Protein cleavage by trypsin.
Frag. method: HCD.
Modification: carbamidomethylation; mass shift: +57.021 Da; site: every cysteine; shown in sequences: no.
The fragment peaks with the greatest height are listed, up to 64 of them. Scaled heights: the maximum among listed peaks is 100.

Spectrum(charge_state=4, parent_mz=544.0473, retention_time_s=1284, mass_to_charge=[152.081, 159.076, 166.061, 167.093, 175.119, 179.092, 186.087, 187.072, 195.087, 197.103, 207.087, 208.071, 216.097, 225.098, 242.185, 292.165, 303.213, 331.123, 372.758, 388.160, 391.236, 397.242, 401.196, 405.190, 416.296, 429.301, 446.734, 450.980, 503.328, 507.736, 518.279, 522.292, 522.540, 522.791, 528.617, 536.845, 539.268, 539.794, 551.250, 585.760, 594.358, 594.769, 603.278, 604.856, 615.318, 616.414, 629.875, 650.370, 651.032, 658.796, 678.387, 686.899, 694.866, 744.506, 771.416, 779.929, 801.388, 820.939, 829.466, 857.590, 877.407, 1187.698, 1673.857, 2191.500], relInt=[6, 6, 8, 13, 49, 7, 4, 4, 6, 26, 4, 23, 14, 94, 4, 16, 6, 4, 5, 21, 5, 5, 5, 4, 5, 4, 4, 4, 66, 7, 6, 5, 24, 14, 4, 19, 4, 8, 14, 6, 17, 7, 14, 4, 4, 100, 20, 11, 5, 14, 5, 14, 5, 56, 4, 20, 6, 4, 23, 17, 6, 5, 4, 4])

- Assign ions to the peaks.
  616.41 y5; 225.10 b2; 503.33 y4; 744.51 y6; 175.12 y1; 197.10 a2; 829.47 y15++; 388.16 b3; 629.88 y11++; 779.93 y14++; 536.85 y9++; 857.59 y7; 594.36 y10++; 292.17 YK internal; 551.25 b10++; 686.90 y12++; 216.10 SQ internal; 658.80 b12++; 650.37 y17+++; 539.79 precursor-NH3++++; 594.77 b11++; 159.08 GE-CO internal; 585.76 b11-H2O++; 303.21 y2; 801.39 b7; 678.39 y12-NH3++; 522.29 y18++++; 416.30 y3; 372.76 y6++; 391.24 YKV internal; 401.20 b7++; 1187.70 y10; 429.30 y7++; 207.09 b2-H2O; 186.09 NA internal; 187.07 GE internal; 331.12 DSQ internal; 771.42 y14-NH3++; 615.32 b5; 242.19 IK internal

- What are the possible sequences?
  SHYKVGENADSQIKLSIKR
Match probability: 99%